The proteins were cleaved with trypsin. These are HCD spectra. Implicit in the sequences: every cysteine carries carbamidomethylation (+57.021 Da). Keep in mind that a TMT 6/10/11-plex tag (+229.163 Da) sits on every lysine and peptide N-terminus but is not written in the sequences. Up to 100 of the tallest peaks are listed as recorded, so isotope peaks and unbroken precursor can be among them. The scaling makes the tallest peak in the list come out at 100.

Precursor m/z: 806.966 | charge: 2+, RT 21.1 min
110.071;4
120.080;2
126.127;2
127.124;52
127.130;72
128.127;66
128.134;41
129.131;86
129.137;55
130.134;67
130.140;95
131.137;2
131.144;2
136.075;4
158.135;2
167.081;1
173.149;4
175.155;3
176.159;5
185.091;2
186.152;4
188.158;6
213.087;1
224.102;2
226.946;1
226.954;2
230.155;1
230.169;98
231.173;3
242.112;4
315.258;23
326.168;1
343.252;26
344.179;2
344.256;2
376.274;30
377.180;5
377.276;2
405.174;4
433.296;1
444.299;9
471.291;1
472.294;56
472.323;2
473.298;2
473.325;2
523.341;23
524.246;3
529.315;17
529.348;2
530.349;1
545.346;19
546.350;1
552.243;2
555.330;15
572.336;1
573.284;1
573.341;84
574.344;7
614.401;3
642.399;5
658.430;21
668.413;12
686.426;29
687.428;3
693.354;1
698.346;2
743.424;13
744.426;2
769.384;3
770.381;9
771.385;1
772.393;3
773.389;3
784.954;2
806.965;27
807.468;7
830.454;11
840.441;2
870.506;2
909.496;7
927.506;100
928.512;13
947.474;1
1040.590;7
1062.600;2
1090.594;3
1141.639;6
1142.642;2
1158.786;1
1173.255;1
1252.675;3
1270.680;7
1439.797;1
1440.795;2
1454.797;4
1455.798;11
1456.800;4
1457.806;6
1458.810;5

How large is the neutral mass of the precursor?
1611.917 Da, from (m/z − 1.00728) × 2.

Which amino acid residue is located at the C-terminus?
That is lysine (K).

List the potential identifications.
IETIPSGYFK
Chance of being right: 0.99

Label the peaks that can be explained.
y6 927.506, tag ion 230.169, reporter 130.140, reporter 129.131, b3 573.341, reporter 127.130, reporter 130.134, reporter 128.127, b2 472.294, reporter 129.137, reporter 127.124, reporter 128.134, y1 376.274, b4 686.426, parent(2+) 806.965, b1 343.252, a1 315.258, y2 523.341, a4 658.430, a3 545.346, b3-H2O 555.330, y4 743.424, y6 13C 928.512, b4-H2O 668.413, y5 830.454, a2 444.299, parent(2+) 13C 807.468, y6-H2O 909.496, b3 13C 574.344, y9 1270.680, y7 1040.590, y8 1141.639, int. PSG 242.112, int. PSGY 405.174, immonium Y 136.075, b4 13C 687.428, y9-H2O 1252.675, tag ion 13C 231.173, b8 1090.594, b2 13C 473.298, int. PS 185.091, int. PSGYF 552.243, int. PSG-H2O 224.102, b6 870.506, reporter 126.127, y4 13C 744.426, y8 13C 1142.642, a8 1062.600, int. ETI 344.179, b1 13C 344.256, reporter 131.137, y1 13C 377.276, immonium F 120.080, reporter 131.144, int. PS-H2O 167.081, a3 13C 546.350, int. ETI-H2O 326.168